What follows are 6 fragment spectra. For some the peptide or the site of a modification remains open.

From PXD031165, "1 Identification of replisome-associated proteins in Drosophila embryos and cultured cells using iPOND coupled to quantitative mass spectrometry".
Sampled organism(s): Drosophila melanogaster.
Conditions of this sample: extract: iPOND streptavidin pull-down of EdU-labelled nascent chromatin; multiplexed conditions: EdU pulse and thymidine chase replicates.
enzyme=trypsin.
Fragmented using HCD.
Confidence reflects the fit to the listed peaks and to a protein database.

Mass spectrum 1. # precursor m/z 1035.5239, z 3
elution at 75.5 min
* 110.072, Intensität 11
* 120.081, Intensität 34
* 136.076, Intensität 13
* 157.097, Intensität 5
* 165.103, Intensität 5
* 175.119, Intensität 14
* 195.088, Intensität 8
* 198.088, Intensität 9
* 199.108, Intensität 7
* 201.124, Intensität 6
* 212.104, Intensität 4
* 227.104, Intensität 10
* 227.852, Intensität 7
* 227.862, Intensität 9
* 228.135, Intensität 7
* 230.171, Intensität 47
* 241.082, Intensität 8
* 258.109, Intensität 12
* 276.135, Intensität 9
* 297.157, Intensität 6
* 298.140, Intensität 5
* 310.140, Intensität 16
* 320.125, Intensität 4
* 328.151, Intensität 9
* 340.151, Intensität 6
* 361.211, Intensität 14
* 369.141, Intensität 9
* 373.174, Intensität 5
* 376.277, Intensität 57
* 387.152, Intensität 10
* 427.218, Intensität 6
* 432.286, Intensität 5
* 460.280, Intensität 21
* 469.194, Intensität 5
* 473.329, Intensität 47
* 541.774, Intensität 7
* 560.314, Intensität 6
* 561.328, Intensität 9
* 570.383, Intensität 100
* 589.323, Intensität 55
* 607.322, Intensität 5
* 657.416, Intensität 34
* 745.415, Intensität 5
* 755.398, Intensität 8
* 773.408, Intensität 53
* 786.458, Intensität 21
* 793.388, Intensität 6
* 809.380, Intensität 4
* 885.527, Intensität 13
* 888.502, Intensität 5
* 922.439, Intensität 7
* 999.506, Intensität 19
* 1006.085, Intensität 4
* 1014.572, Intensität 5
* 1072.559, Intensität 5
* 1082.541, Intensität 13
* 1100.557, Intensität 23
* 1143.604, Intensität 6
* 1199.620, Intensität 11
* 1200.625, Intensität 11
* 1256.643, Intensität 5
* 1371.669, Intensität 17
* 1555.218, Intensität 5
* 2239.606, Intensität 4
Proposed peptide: (+229.16)-MVEPSPETVGDFQSVQEEVESPPK(+229.16) isolated at M+1
ID confidence: 0.99
Identified fragments:
* 110.072, Intensität 11 <unassigned>
* 120.081, Intensität 34 <Imm-F>
* 136.076, Intensität 13 <unassigned>
* 157.097, Intensität 5 <int(VG)>
* 165.103, Intensität 5 <unassigned>
* 175.119, Intensität 14 <unassigned>
* 195.088, Intensität 8 <unassigned>
* 198.088, Intensität 9 <unassigned>
* 199.108, Intensität 7 <int(EP-CO)>
* 201.124, Intensität 6 <int(TV)>
* 212.104, Intensität 4 <unassigned>
* 227.104, Intensität 10 <int(EP)>
* 227.852, Intensität 7 <unassigned>
* 227.862, Intensität 9 <unassigned>
* 228.135, Intensität 7 <int(VQ)>
* 230.171, Intensität 47 <intact tag>
* 241.082, Intensität 8 <unassigned>
* 258.109, Intensität 12 <int(QE)>
* 276.135, Intensität 9 <int(FQ)>
* 297.157, Intensität 6 <unassigned>
* 298.140, Intensität 5 <unassigned>
* 310.140, Intensität 16 <int(PET-H2O)>
* 320.125, Intensität 4 <int(GDF)>
* 328.151, Intensität 9 <int(PET)>
* 340.151, Intensität 6 <unassigned>
* 361.211, Intensität 14 <b1>
* 369.141, Intensität 9 <int(QEE-H2O)>
* 373.174, Intensität 5 <int(TVGD)>
* 376.277, Intensität 57 <y1>
* 387.152, Intensität 10 <int(QEE)>
* 427.218, Intensität 6 <int(PETV)>
* 432.286, Intensität 5 <a2>
* 460.280, Intensität 21 <b2>
* 469.194, Intensität 5 <unassigned>
* 473.329, Intensität 47 <y2>
* 541.774, Intensität 7 <unassigned>
* 560.314, Intensität 6 <unassigned>
* 561.328, Intensität 9 <a3>
* 570.383, Intensität 100 <y3>
* 589.323, Intensität 55 <b3>
* 607.322, Intensität 5 <unassigned>
* 657.416, Intensität 34 <y4>
* 745.415, Intensität 5 <a5>
* 755.398, Intensität 8 <b5-H2O>
* 773.408, Intensität 53 <b5>
* 786.458, Intensität 21 <y5>
* 793.388, Intensität 6 <unassigned>
* 809.380, Intensität 4 <unassigned>
* 885.527, Intensität 13 <y6>
* 888.502, Intensität 5 <unassigned>
* 922.439, Intensität 7 <unassigned>
* 999.506, Intensität 19 <b7>
* 1006.085, Intensität 4 <unassigned>
* 1014.572, Intensität 5 <y7>
* 1072.559, Intensität 5 <a8>
* 1082.541, Intensität 13 <b8-H2O>
* 1100.557, Intensität 23 <b8>
* 1143.604, Intensität 6 <y8>
* 1199.620, Intensität 11 <b9>
* 1200.625, Intensität 11 <b9+i>
* 1256.643, Intensität 5 <b10>
* 1371.669, Intensität 17 <b11>
* 1555.218, Intensität 5 <unassigned>
* 2239.606, Intensität 4 <unassigned>

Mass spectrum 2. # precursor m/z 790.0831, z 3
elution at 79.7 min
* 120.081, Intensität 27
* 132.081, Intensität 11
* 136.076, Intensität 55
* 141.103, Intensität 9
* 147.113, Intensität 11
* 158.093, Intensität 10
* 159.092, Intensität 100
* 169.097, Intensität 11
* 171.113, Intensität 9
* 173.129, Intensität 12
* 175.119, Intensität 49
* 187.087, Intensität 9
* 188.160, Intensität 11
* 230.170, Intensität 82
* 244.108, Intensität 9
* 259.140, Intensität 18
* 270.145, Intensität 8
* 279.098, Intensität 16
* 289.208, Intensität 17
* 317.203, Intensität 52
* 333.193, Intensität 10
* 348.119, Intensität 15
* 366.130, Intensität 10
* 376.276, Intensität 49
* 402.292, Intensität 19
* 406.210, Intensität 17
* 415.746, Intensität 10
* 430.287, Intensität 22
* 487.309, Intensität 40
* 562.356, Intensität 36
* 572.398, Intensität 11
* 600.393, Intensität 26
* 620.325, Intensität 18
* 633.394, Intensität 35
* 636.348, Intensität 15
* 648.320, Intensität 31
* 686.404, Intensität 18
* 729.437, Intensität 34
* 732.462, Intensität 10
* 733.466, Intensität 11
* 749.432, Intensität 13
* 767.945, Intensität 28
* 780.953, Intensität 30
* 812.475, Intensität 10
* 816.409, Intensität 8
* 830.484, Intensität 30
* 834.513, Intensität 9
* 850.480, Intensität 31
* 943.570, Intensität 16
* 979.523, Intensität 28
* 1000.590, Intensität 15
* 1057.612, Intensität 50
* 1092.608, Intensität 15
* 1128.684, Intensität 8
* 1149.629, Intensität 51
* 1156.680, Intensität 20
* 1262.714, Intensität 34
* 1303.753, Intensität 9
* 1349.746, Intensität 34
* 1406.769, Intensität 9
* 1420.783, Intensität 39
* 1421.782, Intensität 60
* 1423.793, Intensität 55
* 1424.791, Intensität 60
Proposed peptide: (+229.16)-NGGTGGGRGGAGGGGPGAVGGERAVR isolated at M+1
ID confidence: 0.20
Lower-ranked matches: (+229.16)-VEN(+0.98)YQVFEGALGTAEQLIR isolated at M+1 (0.10)
Identified fragments, taking the likeliest candidate:
* 120.081, Intensität 27 <unassigned>
* 132.081, Intensität 11 <unassigned>
* 136.076, Intensität 55 <unassigned>
* 141.103, Intensität 9 <unassigned>
* 147.113, Intensität 11 <unassigned>
* 158.093, Intensität 10 <y1-NH3>
* 159.092, Intensität 100 <unassigned>
* 169.097, Intensität 11 <unassigned>
* 171.113, Intensität 9 <unassigned>
* 173.129, Intensität 12 <unassigned>
* 175.119, Intensität 49 <y1>
* 187.087, Intensität 9 <unassigned>
* 188.160, Intensität 11 <unassigned>
* 230.170, Intensität 82 <intact tag>
* 244.108, Intensität 9 <unassigned>
* 259.140, Intensität 18 <unassigned>
* 270.145, Intensität 8 <unassigned>
* 279.098, Intensität 16 <unassigned>
* 289.208, Intensität 17 <unassigned>
* 317.203, Intensität 52 <unassigned>
* 333.193, Intensität 10 <unassigned>
* 348.119, Intensität 15 <unassigned>
* 366.130, Intensität 10 <unassigned>
* 376.276, Intensität 49 <unassigned>
* 402.292, Intensität 19 <unassigned>
* 406.210, Intensität 17 <unassigned>
* 415.746, Intensität 10 <unassigned>
* 430.287, Intensität 22 <unassigned>
* 487.309, Intensität 40 <unassigned>
* 562.356, Intensität 36 <unassigned>
* 572.398, Intensität 11 <unassigned>
* 600.393, Intensität 26 <unassigned>
* 620.325, Intensität 18 <y14^2>
* 633.394, Intensität 35 <unassigned>
* 636.348, Intensität 15 <unassigned>
* 648.320, Intensität 31 <unassigned>
* 686.404, Intensität 18 <unassigned>
* 729.437, Intensität 34 <unassigned>
* 732.462, Intensität 10 <unassigned>
* 733.466, Intensität 11 <unassigned>
* 749.432, Intensität 13 <unassigned>
* 767.945, Intensität 28 <unassigned>
* 780.953, Intensität 30 <unassigned>
* 812.475, Intensität 10 <unassigned>
* 816.409, Intensität 8 <unassigned>
* 830.484, Intensität 30 <unassigned>
* 834.513, Intensität 9 <unassigned>
* 850.480, Intensität 31 <unassigned>
* 943.570, Intensität 16 <unassigned>
* 979.523, Intensität 28 <unassigned>
* 1000.590, Intensität 15 <unassigned>
* 1057.612, Intensität 50 <unassigned>
* 1092.608, Intensität 15 <unassigned>
* 1128.684, Intensität 8 <unassigned>
* 1149.629, Intensität 51 <unassigned>
* 1156.680, Intensität 20 <unassigned>
* 1262.714, Intensität 34 <unassigned>
* 1303.753, Intensität 9 <unassigned>
* 1349.746, Intensität 34 <unassigned>
* 1406.769, Intensität 9 <unassigned>
* 1420.783, Intensität 39 <unassigned>
* 1421.782, Intensität 60 <unassigned>
* 1423.793, Intensität 55 <unassigned>
* 1424.791, Intensität 60 <unassigned>

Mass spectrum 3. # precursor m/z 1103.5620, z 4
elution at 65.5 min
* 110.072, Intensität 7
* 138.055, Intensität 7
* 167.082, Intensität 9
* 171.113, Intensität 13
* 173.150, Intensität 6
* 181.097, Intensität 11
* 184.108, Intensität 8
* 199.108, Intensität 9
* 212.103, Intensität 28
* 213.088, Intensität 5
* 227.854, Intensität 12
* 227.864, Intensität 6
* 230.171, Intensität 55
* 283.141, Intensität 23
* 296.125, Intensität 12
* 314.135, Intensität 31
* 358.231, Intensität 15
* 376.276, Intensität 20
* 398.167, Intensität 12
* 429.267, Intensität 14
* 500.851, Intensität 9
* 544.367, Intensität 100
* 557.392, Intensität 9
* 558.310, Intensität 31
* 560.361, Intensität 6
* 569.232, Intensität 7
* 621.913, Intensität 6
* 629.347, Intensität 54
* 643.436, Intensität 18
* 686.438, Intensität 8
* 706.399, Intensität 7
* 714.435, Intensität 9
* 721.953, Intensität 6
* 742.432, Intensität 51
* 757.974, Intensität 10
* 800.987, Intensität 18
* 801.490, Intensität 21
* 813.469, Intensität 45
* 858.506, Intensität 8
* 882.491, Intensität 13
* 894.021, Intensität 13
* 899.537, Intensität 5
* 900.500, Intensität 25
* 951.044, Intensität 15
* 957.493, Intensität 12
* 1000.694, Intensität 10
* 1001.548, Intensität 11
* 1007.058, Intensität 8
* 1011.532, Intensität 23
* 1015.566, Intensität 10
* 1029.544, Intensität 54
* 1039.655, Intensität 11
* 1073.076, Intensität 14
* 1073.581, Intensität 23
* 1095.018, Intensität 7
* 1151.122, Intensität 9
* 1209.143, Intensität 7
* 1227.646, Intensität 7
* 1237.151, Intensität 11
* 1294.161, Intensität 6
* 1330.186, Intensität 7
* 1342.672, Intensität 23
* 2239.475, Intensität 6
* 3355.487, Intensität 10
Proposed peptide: (+229.16)-QAEALASEPTDPTPNANGN(+0.98)GVDENADSAAEELK(+229.16)VPAK(+229.16) isolated at M+2
ID confidence: 0.75
Lower-ranked matches: (+229.16)-QAEALASEPTDPTPNAN(+0.98)GNGVDENADSAAEELK(+229.16)VPAK(+229.16) isolated at M+2 (0.10)
Identified fragments, taking the likeliest candidate:
* 110.072, Intensität 7 <unassigned>
* 138.055, Intensität 7 <unassigned>
* 167.082, Intensität 9 <unassigned>
* 171.113, Intensität 13 <int(PT-CO)>
* 173.150, Intensität 6 <unassigned>
* 181.097, Intensität 11 <int(PT-H2O)>
* 184.108, Intensität 8 <int(PN-CO)>
* 199.108, Intensität 9 <int(PT)>
* 212.103, Intensität 28 <int(PN)>
* 213.088, Intensität 5 <int(DP)>
* 227.854, Intensität 12 <unassigned>
* 227.864, Intensität 6 <unassigned>
* 230.171, Intensität 55 <intact tag>
* 283.141, Intensität 23 <int(PNA)>
* 296.125, Intensität 12 <int(SEP-H2O)>
* 314.135, Intensität 31 <int(SEP)>
* 358.231, Intensität 15 <b1>
* 376.276, Intensität 20 <y1>
* 398.167, Intensität 12 <unassigned>
* 429.267, Intensität 14 <b2>
* 500.851, Intensität 9 <y5^2>
* 544.367, Intensität 100 <y3>
* 557.392, Intensität 9 <y6^2>
* 558.310, Intensität 31 <b3>
* 560.361, Intensität 6 <unassigned>
* 569.232, Intensität 7 <int(PNANGN(+0.98))>
* 621.913, Intensität 6 <y7^2>
* 629.347, Intensität 54 <b4>
* 643.436, Intensität 18 <y4>
* 686.438, Intensität 8 <y8^2>
* 706.399, Intensität 7 <unassigned>
* 714.435, Intensität 9 <a5>
* 721.953, Intensität 6 <y9^2>
* 742.432, Intensität 51 <b5>
* 757.974, Intensität 10 <unassigned>
* 800.987, Intensität 18 <y11^2>
* 801.490, Intensität 21 <y11^2+i>
* 813.469, Intensität 45 <b6>
* 858.506, Intensität 8 <y12^2>
* 882.491, Intensität 13 <b7-H2O>
* 894.021, Intensität 13 <y13^2>
* 899.537, Intensität 5 <unassigned>
* 900.500, Intensität 25 <b7>
* 951.044, Intensität 15 <y14^2>
* 957.493, Intensität 12 <unassigned>
* 1000.694, Intensität 10 <y5>
* 1001.548, Intensität 11 <a8>
* 1007.058, Intensität 8 <y15-NH3^2>
* 1011.532, Intensität 23 <b8-H2O>
* 1015.566, Intensität 10 <y15^2>
* 1029.544, Intensität 54 <b8>
* 1039.655, Intensität 11 <unassigned>
* 1073.076, Intensität 14 <y16^2>
* 1073.581, Intensität 23 <y16^2+i>
* 1095.018, Intensität 7 <unassigned>
* 1151.122, Intensität 9 <y18^2>
* 1209.143, Intensität 7 <unassigned>
* 1227.646, Intensität 7 <b10>
* 1237.151, Intensität 11 <y20^2>
* 1294.161, Intensität 6 <y21^2>
* 1330.186, Intensität 7 <unassigned>
* 1342.672, Intensität 23 <b11>
* 2239.475, Intensität 6 <unassigned>
* 3355.487, Intensität 10 <unassigned>

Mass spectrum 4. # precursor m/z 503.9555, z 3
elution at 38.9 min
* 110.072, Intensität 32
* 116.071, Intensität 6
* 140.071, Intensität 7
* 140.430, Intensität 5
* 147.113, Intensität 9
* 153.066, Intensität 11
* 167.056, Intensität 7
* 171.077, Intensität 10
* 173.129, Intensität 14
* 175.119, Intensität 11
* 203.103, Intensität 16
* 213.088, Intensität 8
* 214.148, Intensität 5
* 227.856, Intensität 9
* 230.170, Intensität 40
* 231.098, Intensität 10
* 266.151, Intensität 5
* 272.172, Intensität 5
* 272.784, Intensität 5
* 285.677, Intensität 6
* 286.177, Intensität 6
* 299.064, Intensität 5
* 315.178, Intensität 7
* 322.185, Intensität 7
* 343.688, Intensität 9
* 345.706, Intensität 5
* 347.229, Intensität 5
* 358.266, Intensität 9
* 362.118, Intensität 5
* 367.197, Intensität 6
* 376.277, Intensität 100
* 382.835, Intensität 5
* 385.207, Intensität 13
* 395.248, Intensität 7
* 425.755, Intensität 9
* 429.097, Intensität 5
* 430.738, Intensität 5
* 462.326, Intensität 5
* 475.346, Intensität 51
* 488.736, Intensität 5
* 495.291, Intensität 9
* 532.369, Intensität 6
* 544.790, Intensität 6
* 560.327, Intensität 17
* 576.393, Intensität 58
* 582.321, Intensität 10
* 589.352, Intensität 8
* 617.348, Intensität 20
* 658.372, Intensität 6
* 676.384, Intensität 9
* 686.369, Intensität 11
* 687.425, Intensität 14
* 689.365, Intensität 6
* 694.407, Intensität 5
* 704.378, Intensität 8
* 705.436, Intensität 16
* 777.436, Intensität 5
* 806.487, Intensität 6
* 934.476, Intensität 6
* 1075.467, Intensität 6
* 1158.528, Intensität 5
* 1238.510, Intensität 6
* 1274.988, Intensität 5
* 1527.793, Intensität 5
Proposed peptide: K(+229.16)SDGSTETVK(+229.16)
ID confidence: 0.60
Lower-ranked matches: (+229.16)-KSDGSTETVK(+229.16) (0.35)
Identified fragments, taking the likeliest candidate:
* 110.072, Intensität 32 <unassigned>
* 116.071, Intensität 6 <unassigned>
* 140.071, Intensität 7 <unassigned>
* 140.430, Intensität 5 <unassigned>
* 147.113, Intensität 9 <unassigned>
* 153.066, Intensität 11 <unassigned>
* 167.056, Intensität 7 <unassigned>
* 171.077, Intensität 10 <unassigned>
* 173.129, Intensität 14 <unassigned>
* 175.119, Intensität 11 <unassigned>
* 203.103, Intensität 16 <int(TE-CO)>
* 213.088, Intensität 8 <int(TE-H2O)>
* 214.148, Intensität 5 <b2-H2O^2>
* 227.856, Intensität 9 <unassigned>
* 230.170, Intensität 40 <intact tag>
* 231.098, Intensität 10 <int(TE)>
* 266.151, Intensität 5 <unassigned>
* 272.172, Intensität 5 <unassigned>
* 272.784, Intensität 5 <unassigned>
* 285.677, Intensität 6 <unassigned>
* 286.177, Intensität 6 <unassigned>
* 299.064, Intensität 5 <unassigned>
* 315.178, Intensität 7 <unassigned>
* 322.185, Intensität 7 <unassigned>
* 343.688, Intensität 9 <b5-H2O^2>
* 345.706, Intensität 5 <unassigned>
* 347.229, Intensität 5 <unassigned>
* 358.266, Intensität 9 <y1-H2O>
* 362.118, Intensität 5 <unassigned>
* 367.197, Intensität 6 <unassigned>
* 376.277, Intensität 100 <y1>
* 382.835, Intensität 5 <unassigned>
* 385.207, Intensität 13 <unassigned>
* 395.248, Intensität 7 <unassigned>
* 425.755, Intensität 9 <unassigned>
* 429.097, Intensität 5 <unassigned>
* 430.738, Intensität 5 <unassigned>
* 462.326, Intensität 5 <unassigned>
* 475.346, Intensität 51 <y2>
* 488.736, Intensität 5 <unassigned>
* 495.291, Intensität 9 <unassigned>
* 532.369, Intensität 6 <unassigned>
* 544.790, Intensität 6 <unassigned>
* 560.327, Intensität 17 <b3>
* 576.393, Intensität 58 <y3>
* 582.321, Intensität 10 <unassigned>
* 589.352, Intensität 8 <a4>
* 617.348, Intensität 20 <b4>
* 658.372, Intensität 6 <unassigned>
* 676.384, Intensität 9 <a5>
* 686.369, Intensität 11 <b5-H2O>
* 687.425, Intensität 14 <y4-H2O>
* 689.365, Intensität 6 <unassigned>
* 694.407, Intensität 5 <unassigned>
* 704.378, Intensität 8 <b5>
* 705.436, Intensität 16 <y4>
* 777.436, Intensität 5 <unassigned>
* 806.487, Intensität 6 <y5>
* 934.476, Intensität 6 <b7>
* 1075.467, Intensität 6 <unassigned>
* 1158.528, Intensität 5 <unassigned>
* 1238.510, Intensität 6 <unassigned>
* 1274.988, Intensität 5 <unassigned>
* 1527.793, Intensität 5 <unassigned>

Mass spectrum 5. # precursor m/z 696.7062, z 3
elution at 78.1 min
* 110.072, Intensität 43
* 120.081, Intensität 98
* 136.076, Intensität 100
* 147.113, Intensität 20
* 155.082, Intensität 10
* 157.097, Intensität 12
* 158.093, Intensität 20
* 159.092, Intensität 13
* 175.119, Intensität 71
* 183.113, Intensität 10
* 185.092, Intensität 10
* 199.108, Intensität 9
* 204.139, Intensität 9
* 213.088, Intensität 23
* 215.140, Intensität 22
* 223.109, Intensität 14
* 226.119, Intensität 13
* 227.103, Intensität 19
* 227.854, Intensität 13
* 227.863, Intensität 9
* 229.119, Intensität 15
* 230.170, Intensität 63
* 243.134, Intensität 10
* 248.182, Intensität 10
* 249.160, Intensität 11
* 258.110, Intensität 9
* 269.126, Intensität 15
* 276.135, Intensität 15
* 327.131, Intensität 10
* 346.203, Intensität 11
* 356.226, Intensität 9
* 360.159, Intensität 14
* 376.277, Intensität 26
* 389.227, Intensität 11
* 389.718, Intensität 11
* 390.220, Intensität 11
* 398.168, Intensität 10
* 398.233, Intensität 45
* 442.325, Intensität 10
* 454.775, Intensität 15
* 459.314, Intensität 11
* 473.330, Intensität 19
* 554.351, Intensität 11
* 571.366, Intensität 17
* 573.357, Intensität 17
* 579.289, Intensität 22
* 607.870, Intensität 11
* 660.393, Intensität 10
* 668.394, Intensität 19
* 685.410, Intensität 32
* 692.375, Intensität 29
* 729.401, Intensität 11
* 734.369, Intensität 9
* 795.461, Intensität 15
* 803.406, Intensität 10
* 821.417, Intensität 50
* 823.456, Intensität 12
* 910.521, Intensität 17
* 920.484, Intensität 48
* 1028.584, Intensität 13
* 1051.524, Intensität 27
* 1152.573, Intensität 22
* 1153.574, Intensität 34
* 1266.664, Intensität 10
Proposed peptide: TK(+229.16)NSYLTMVEIFQER
ID confidence: 0.99
Identified fragments:
* 110.072, Intensität 43 <unassigned>
* 120.081, Intensität 98 <Imm-F>
* 136.076, Intensität 100 <Imm-Y>
* 147.113, Intensität 20 <unassigned>
* 155.082, Intensität 10 <unassigned>
* 157.097, Intensität 12 <unassigned>
* 158.093, Intensität 20 <y1-NH3>
* 159.092, Intensität 13 <unassigned>
* 175.119, Intensität 71 <y1>
* 183.113, Intensität 10 <unassigned>
* 185.092, Intensität 10 <unassigned>
* 199.108, Intensität 9 <unassigned>
* 204.139, Intensität 9 <unassigned>
* 213.088, Intensität 23 <unassigned>
* 215.140, Intensität 22 <int(LT)>
* 223.109, Intensität 14 <unassigned>
* 226.119, Intensität 13 <unassigned>
* 227.103, Intensität 19 <unassigned>
* 227.854, Intensität 13 <unassigned>
* 227.863, Intensität 9 <unassigned>
* 229.119, Intensität 15 <int(VE)>
* 230.170, Intensität 63 <intact tag>
* 243.134, Intensität 10 <int(EI)>
* 248.182, Intensität 10 <unassigned>
* 249.160, Intensität 11 <unassigned>
* 258.110, Intensität 9 <int(QE)>
* 269.126, Intensität 15 <unassigned>
* 276.135, Intensität 15 <int(FQ)>
* 327.131, Intensität 10 <unassigned>
* 346.203, Intensität 11 <unassigned>
* 356.226, Intensität 9 <unassigned>
* 360.159, Intensität 14 <int(MVE)>
* 376.277, Intensität 26 <unassigned>
* 389.227, Intensität 11 <unassigned>
* 389.718, Intensität 11 <unassigned>
* 390.220, Intensität 11 <unassigned>
* 398.168, Intensität 10 <unassigned>
* 398.233, Intensität 45 <unassigned>
* 442.325, Intensität 10 <unassigned>
* 454.775, Intensität 15 <unassigned>
* 459.314, Intensität 11 <b2>
* 473.330, Intensität 19 <unassigned>
* 554.351, Intensität 11 <unassigned>
* 571.366, Intensität 17 <unassigned>
* 573.357, Intensität 17 <b3>
* 579.289, Intensität 22 <y4>
* 607.870, Intensität 11 <unassigned>
* 660.393, Intensität 10 <b4>
* 668.394, Intensität 19 <unassigned>
* 685.410, Intensität 32 <unassigned>
* 692.375, Intensität 29 <y5>
* 729.401, Intensität 11 <unassigned>
* 734.369, Intensität 9 <unassigned>
* 795.461, Intensität 15 <a5>
* 803.406, Intensität 10 <y6-H2O>
* 821.417, Intensität 50 <y6>
* 823.456, Intensität 12 <b5>
* 910.521, Intensität 17 <unassigned>
* 920.484, Intensität 48 <y7>
* 1028.584, Intensität 13 <unassigned>
* 1051.524, Intensität 27 <y8>
* 1152.573, Intensität 22 <y9>
* 1153.574, Intensität 34 <unassigned>
* 1266.664, Intensität 10 <unassigned>

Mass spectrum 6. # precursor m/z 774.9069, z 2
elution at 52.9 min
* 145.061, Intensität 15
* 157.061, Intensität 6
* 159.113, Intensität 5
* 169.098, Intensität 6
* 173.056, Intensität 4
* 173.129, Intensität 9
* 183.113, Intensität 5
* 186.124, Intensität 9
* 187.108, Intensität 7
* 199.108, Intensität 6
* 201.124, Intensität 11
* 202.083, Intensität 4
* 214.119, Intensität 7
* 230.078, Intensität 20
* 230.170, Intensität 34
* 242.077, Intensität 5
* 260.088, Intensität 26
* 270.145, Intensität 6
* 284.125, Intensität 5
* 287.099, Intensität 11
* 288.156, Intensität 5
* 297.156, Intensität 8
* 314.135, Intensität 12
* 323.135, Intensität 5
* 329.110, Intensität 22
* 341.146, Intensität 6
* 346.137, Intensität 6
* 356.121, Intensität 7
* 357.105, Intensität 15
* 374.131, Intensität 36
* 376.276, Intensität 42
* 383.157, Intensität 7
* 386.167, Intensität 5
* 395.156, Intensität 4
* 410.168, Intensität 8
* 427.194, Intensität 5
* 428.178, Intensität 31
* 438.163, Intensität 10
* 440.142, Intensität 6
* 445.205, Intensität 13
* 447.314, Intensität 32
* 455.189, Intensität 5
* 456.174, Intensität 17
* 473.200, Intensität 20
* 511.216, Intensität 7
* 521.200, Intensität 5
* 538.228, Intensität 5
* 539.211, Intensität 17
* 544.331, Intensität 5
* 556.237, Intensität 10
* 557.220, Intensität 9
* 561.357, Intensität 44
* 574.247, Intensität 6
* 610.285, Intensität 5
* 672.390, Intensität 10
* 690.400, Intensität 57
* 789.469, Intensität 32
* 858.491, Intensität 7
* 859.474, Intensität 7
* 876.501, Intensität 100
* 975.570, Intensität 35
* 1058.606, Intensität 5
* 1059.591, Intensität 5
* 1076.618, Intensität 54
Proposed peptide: SGDNVTVSVENAK(+229.16)
ID confidence: 0.99
Identified fragments:
* 145.061, Intensität 15 <b2>
* 157.061, Intensität 6 <unassigned>
* 159.113, Intensität 5 <int(VS-CO)>
* 169.098, Intensität 6 <int(VS-H2O)>
* 173.056, Intensität 4 <int(GD)>
* 173.129, Intensität 9 <int(VT-CO)>
* 183.113, Intensität 5 <int(VT-H2O)>
* 186.124, Intensität 9 <int(NV-CO)>
* 187.108, Intensität 7 <int(VS)>
* 199.108, Intensität 6 <unassigned>
* 201.124, Intensität 11 <int(VT)>
* 202.083, Intensität 4 <int(DN-CO)>
* 214.119, Intensität 7 <int(NV)>
* 230.078, Intensität 20 <int(DN)>
* 230.170, Intensität 34 <intact tag>
* 242.077, Intensität 5 <b3-H2O>
* 260.088, Intensität 26 <b3>
* 270.145, Intensität 6 <int(TVS-H2O)>
* 284.125, Intensität 5 <unassigned>
* 287.099, Intensität 11 <int(GDN)>
* 288.156, Intensität 5 <int(TVS)>
* 297.156, Intensität 8 <unassigned>
* 314.135, Intensität 12 <unassigned>
* 323.135, Intensität 5 <unassigned>
* 329.110, Intensität 22 <unassigned>
* 341.146, Intensität 6 <unassigned>
* 346.137, Intensität 6 <a4>
* 356.121, Intensität 7 <b4-H2O>
* 357.105, Intensität 15 <b4-NH3>
* 374.131, Intensität 36 <b4>
* 376.276, Intensität 42 <y1>
* 383.157, Intensität 7 <unassigned>
* 386.167, Intensität 5 <int(GDNV)>
* 395.156, Intensität 4 <unassigned>
* 410.168, Intensität 8 <unassigned>
* 427.194, Intensität 5 <unassigned>
* 428.178, Intensität 31 <unassigned>
* 438.163, Intensität 10 <unassigned>
* 440.142, Intensität 6 <unassigned>
* 445.205, Intensität 13 <a5>
* 447.314, Intensität 32 <y2>
* 455.189, Intensität 5 <b5-H2O>
* 456.174, Intensität 17 <b5-NH3>
* 473.200, Intensität 20 <b5>
* 511.216, Intensität 7 <unassigned>
* 521.200, Intensität 5 <unassigned>
* 538.228, Intensität 5 <unassigned>
* 539.211, Intensität 17 <unassigned>
* 544.331, Intensität 5 <y3-NH3>
* 556.237, Intensität 10 <b6-H2O>
* 557.220, Intensität 9 <b6-NH3>
* 561.357, Intensität 44 <y3>
* 574.247, Intensität 6 <b6>
* 610.285, Intensität 5 <unassigned>
* 672.390, Intensität 10 <y4-H2O>
* 690.400, Intensität 57 <y4>
* 789.469, Intensität 32 <y5>
* 858.491, Intensität 7 <y6-H2O>
* 859.474, Intensität 7 <y6-NH3>
* 876.501, Intensität 100 <y6>
* 975.570, Intensität 35 <y7>
* 1058.606, Intensität 5 <y8-H2O>
* 1059.591, Intensität 5 <y8-NH3>
* 1076.618, Intensität 54 <y8>